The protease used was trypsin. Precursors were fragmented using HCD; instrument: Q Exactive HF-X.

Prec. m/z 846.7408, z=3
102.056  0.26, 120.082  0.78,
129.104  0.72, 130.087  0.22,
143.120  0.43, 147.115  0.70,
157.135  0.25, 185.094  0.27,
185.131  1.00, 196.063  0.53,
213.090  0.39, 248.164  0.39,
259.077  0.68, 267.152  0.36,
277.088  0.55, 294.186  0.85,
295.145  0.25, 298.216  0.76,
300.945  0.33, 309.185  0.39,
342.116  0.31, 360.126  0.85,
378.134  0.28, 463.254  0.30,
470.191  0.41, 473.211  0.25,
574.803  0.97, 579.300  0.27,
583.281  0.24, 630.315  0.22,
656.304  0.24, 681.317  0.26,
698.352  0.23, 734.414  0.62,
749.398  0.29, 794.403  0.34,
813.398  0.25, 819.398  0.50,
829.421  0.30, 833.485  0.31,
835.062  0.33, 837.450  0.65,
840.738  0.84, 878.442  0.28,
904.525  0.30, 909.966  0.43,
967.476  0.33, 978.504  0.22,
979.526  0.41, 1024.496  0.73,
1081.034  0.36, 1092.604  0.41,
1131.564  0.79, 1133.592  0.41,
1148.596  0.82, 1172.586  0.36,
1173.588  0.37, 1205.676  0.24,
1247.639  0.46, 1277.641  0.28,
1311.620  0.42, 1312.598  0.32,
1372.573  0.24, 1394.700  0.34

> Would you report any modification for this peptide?
Yes, the peptide is modified: oxidation on M2.

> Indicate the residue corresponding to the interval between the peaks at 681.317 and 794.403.
The peaks are 113.086 apart, matching leucine or isoleucine (L/I) with residue mass 113.084.

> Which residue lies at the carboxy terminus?
Lysine, written K.

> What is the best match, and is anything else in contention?
1. EM[+15.9949]TLNDGHTFVEPEKIEEEFK (prob. 99%)

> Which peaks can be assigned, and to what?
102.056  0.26 [a1], 120.082  0.78 [immonium F],
129.104  0.72 [y1-H2O], 130.087  0.22 [y1-NH3],
143.120  0.43 [?], 147.115  0.70 [y1],
157.135  0.25 [?], 185.094  0.27 [?],
185.131  1.00 [?], 196.063  0.53 [?],
213.090  0.39 [b2-CH4SO], 248.164  0.39 [?],
259.077  0.68 [b2-H2O], 267.152  0.36 [?],
277.088  0.55 [b2], 294.186  0.85 [y2],
295.145  0.25 [?], 298.216  0.76 [?],
300.945  0.33 [?], 309.185  0.39 [?],
342.116  0.31 [?], 360.126  0.85 [b3-H2O],
378.134  0.28 [b3], 463.254  0.30 [?],
470.191  0.41 [?], 473.211  0.25 [b4-H2O],
574.803  0.97 [y9^2], 579.300  0.27 [?],
583.281  0.24 [?], 630.315  0.22 [y10-H2O^2],
656.304  0.24 [?], 681.317  0.26 [y5],
698.352  0.23 [?], 734.414  0.62 [?],
749.398  0.29 [?], 794.403  0.34 [y6],
813.398  0.25 [?], 819.398  0.50 [?],
829.421  0.30 [?], 833.485  0.31 [?],
835.062  0.33 [?], 837.450  0.65 [?],
840.738  0.84 [p-H2O^3], 878.442  0.28 [?],
904.525  0.30 [?], 909.966  0.43 [y15^2],
967.476  0.33 [y16^2], 978.504  0.22 [?],
979.526  0.41 [?], 1024.496  0.73 [y17^2],
1081.034  0.36 [y18^2], 1092.604  0.41 [?],
1131.564  0.79 [y19^2], 1133.592  0.41 [?],
1148.596  0.82 [y9], 1172.586  0.36 [?],
1173.588  0.37 [?], 1205.676  0.24 [?],
1247.639  0.46 [?], 1277.641  0.28 [y10],
1311.620  0.42 [?], 1312.598  0.32 [?],
1372.573  0.24 [?], 1394.700  0.34 [?]
Probably mixed in: IAIFNNDAVSSQAITK (2+), giving 185.131 (b2) | 248.164 (y2) | 298.216 (b3) | 734.414 (y7) | 833.485 (y8) | 904.525 (y9) | 1133.592 (y11) | 1247.639 (y12) | 1394.700 (y13)